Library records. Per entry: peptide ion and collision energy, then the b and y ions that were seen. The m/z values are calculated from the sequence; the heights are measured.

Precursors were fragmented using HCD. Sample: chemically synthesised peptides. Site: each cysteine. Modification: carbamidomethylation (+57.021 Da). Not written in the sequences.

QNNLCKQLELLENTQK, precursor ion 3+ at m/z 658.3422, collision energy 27
147.113 407 y1
243.109 105 b2
275.171 81 y2
357.152 81 b3
366.698 81 y6(2+)
376.219 105 y3
379.684 58 b6(2+)
423.240 93 y7(2+)
443.714 70 b7(2+)
470.236 116 b4
490.262 302 y4
564.777 244 b9(2+)
608.333 58 y10(2+)
619.305 801 y5
621.319 163 b10(2+)
630.266 105 b5
672.380 151 y11(2+)
732.389 999 y6
752.395 453 y12(2+)
758.361 151 b6
808.937 105 y13(2+)
845.473 859 y7
865.959 267 y14(2+)
886.420 93 b7
922.980 174 y15(2+)
974.515 616 y8
999.504 46 b8
1087.599 290 y9
1128.547 46 b9
1215.658 70 y10

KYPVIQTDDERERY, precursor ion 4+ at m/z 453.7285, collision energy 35
182.081 999 y1
195.113 20 b3(2+)
292.166 120 b2
312.167 80 y4(2+)
338.182 120 y2
365.218 10 b6(2+)
376.688 689 y5(2+)
389.218 120 b3
434.201 340 y6(2+)
488.287 679 b4
491.715 200 y7(2+)
542.239 839 y8(2+)
601.371 80 b5
606.268 769 y9(2+)
662.810 140 y10(2+)
752.369 30 y5

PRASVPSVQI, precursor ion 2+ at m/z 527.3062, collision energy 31
132.102 130 y1
254.161 20 b2
260.160 240 y2
304.679 120 b6(2+)
325.198 20 b3
348.195 120 b7(2+)
359.229 190 y3
397.730 70 b8(2+)
461.759 40 b9(2+)
511.299 649 b5
543.314 100 y5
608.352 20 b6
695.383 789 b7
794.452 999 b8
922.510 230 b9

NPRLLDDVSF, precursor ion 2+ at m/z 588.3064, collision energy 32
166.086 430 y1
253.118 400 y2
368.204 30 b3
412.717 80 b7(2+)
481.288 20 b4
505.767 40 b9(2+)
594.372 60 b5
709.399 130 b6
808.409 10 y7
824.426 999 b7
923.495 340 b8
1010.527 140 b9

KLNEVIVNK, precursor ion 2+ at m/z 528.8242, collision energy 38
147.113 473 y1
242.186 131 b2
261.156 999 y2
356.229 79 b3
360.224 473 y3
473.308 210 y4
485.272 158 b4
572.377 79 y5
584.340 316 b5
697.424 237 b6
701.419 26 y6
796.493 53 b7
815.462 131 y7
928.546 79 y8

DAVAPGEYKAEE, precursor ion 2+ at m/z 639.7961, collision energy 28
148.060 260 y1
187.071 190 b2
277.103 70 y2
286.140 609 b3
357.177 250 b4
454.230 20 b5
461.711 599 y8(2+)
476.235 80 y4
497.230 160 y9(2+)
511.251 10 b6
546.764 20 y10(2+)
566.269 30 b11(2+)
640.294 410 b7
768.341 30 y6
825.362 100 y7
922.415 999 y8
993.452 230 y9
1002.489 20 b10
1092.521 20 y10
1131.532 20 b11

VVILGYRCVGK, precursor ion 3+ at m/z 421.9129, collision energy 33
147.113 190 y1
199.144 340 b2
204.134 210 y2
303.203 20 y3
312.228 20 b3
391.703 30 y6(2+)
420.213 310 y7(2+)
463.233 30 y4
476.755 769 y8(2+)
533.297 490 y9(2+)
582.832 110 y10(2+)
619.334 50 y5
782.398 90 y6
839.419 999 y7
952.503 569 y8
961.529 10 b8
1065.587 20 y9

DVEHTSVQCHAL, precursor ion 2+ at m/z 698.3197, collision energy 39
132.102 160 y1
203.139 140 y2
215.103 699 b2
335.146 80 b6(2+)
340.198 999 y3
344.145 80 b3
448.709 50 b8(2+)
481.204 829 b4
500.229 430 y4
526.751 100 y9(2+)
528.724 50 b9(2+)
582.252 599 b5
597.254 80 b10(2+)
628.287 170 y5
669.284 480 b6
727.356 110 y6
768.352 360 b7
814.388 260 y7
896.411 589 b8
915.435 320 y8
1052.494 100 y9
1056.442 260 b9

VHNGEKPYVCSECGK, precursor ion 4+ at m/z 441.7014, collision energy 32
147.113 150 y1
182.586 10 y3(2+)
204.134 410 y2
237.135 899 b2
269.124 20 b5(2+)
290.623 20 y5(2+)
333.172 40 b6(2+)
351.178 190 b3
364.165 959 y3
370.639 70 y6(2+)
381.698 100 b7(2+)
408.199 60 b4
463.230 999 b8(2+)
493.208 320 y4
512.764 320 b9(2+)
537.242 310 b5
580.240 969 y5
592.779 30 b10(2+)
636.296 20 b11(2+)
665.337 200 b6
740.270 340 y6
762.389 20 b7
839.339 20 y7
925.453 50 b8

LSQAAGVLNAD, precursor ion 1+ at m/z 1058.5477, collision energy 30
319.125 410 y3
329.182 370 b3
400.219 460 b4
432.209 270 y4
471.256 280 b5
528.278 599 b6
627.346 999 b7
740.430 270 b8
925.510 330 b10

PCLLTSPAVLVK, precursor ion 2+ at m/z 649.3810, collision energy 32
147.113 120 y1
246.181 130 y2
258.091 999 b2
359.265 160 y3
371.175 679 b3
458.334 60 y4
484.259 200 b4
585.307 60 b5
600.855 30 y11(2+)
626.424 280 y6
672.339 60 b6
713.456 280 y7
814.503 649 y8
840.428 130 b8
927.587 609 y9
939.497 120 b9
1040.671 569 y10
1052.581 50 b10
1200.702 170 y11

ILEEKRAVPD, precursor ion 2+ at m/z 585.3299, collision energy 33
227.175 190 b2
231.098 999 y2
356.218 30 b3
385.232 30 b6(2+)
407.725 40 y7(2+)
470.285 60 b8(2+)
472.246 80 y8(2+)
518.811 40 b9(2+)
528.788 320 y9(2+)
557.304 110 y5
685.399 230 y6
814.442 210 y7
840.494 80 b7
939.562 519 b8
943.484 699 y8
1056.568 160 y9

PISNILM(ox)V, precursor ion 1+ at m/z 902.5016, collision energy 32
211.144 190 b2
265.122 160 y2
298.176 100 b3
378.206 140 y3
412.219 979 b4
525.303 999 b5
638.387 260 b6
785.423 140 b7

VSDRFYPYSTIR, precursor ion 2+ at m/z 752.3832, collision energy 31
175.119 579 y1
288.203 30 y2
389.251 30 y3
433.214 80 b7(2+)
458.236 230 b4
476.283 50 y4
514.745 40 b8(2+)
601.819 999 y9(2+)
605.304 70 b5
639.346 30 y5
659.333 100 y10(2+)
702.849 40 y11(2+)
736.399 579 y6
768.367 220 b6
899.462 270 y7
1028.484 130 b8
1046.531 290 y8
1216.563 120 b10
1329.647 150 b11